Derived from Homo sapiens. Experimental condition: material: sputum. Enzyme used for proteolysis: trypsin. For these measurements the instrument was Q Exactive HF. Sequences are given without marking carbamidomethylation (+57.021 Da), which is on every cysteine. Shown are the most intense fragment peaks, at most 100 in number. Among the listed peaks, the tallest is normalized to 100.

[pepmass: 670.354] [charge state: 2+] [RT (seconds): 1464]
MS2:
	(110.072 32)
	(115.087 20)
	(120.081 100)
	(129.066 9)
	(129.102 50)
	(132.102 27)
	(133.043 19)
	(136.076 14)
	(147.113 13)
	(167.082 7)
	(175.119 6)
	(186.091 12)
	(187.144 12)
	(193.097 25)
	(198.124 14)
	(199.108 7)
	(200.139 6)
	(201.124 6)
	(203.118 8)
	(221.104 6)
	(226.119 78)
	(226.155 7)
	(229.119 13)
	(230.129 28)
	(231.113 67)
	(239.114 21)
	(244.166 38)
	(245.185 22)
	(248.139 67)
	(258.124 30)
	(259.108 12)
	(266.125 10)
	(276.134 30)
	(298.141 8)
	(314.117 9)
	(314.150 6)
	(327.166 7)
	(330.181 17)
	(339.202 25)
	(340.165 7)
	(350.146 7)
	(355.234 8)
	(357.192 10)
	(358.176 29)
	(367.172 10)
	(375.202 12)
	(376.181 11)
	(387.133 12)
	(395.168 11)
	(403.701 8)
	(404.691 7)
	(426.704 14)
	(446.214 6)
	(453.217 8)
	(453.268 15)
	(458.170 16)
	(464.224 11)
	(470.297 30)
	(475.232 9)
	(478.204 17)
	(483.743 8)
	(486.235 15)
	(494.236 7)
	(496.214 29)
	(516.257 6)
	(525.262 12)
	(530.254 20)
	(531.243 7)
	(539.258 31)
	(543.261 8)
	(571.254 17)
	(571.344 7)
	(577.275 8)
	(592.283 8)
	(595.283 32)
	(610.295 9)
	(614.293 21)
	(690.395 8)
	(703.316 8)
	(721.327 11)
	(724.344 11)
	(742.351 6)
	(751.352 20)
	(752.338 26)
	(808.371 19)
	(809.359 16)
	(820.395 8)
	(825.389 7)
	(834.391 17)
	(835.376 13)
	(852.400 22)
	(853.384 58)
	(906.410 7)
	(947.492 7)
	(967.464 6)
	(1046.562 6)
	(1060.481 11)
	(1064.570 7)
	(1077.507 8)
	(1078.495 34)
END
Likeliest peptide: QFVEQHTPQLL
ID confidence: 99%
Mods: none
Theoretical neutral mass: 1338.6932 Da
Explained intensity: 57%
Bond coverage: 7 of 10
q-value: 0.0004
Source protein: Pulmonary surfactant-associated protein B (SFTPB, P07988)
Residues: 337-347
Observed mass: 1338.693 Da
Peptide ends: one end was not made by the enzyme
Residues whose order the peaks leave open: Q1-F2, E4-H6
Assigned peaks: 120.081 imm. F, 226.119 internal PQ, 248.139 a2, 853.384 b7-NH3, 1078.495 b9-NH3, 110.072 imm. H, 539.258 b9-H2O^2+, 470.297 y4, 276.134 b2, 258.124 b2-H2O, 496.214 internal EQHT, 358.176 b3-NH3, 132.102 y1, 752.338 b6-NH3, 339.202 internal PQL, 245.185 y2, 852.400 b7-H2O, 239.114 internal HT, 614.293 b5-H2O, 751.352 b6-H2O, 486.235 b4-H2O, 453.268 y4-NH3, 198.124 internal PQ-CO, 426.704 b7-H2O^2+, 229.119 internal VE, 259.108 b2-NH3, 375.202 b3, 464.224 internal QHTP, 376.181 b6-H2O^2+, 395.168 internal EQH, 367.172 internal QHT, 266.125 internal QH, 357.192 b3-H2O, 475.232 b8-H2O^2+, 690.395 y6-H2O, 355.234 y3-H2O, 1077.507 b9-H2O, 571.344 y5, 947.492 y8-H2O, 494.236 internal VEQH, 199.108 internal TP, 327.166 internal TPQ, 1064.570 y9, 201.124 internal VE-CO, 1046.562 y9-H2O, 221.104 internal HT-H2O, 967.464 b8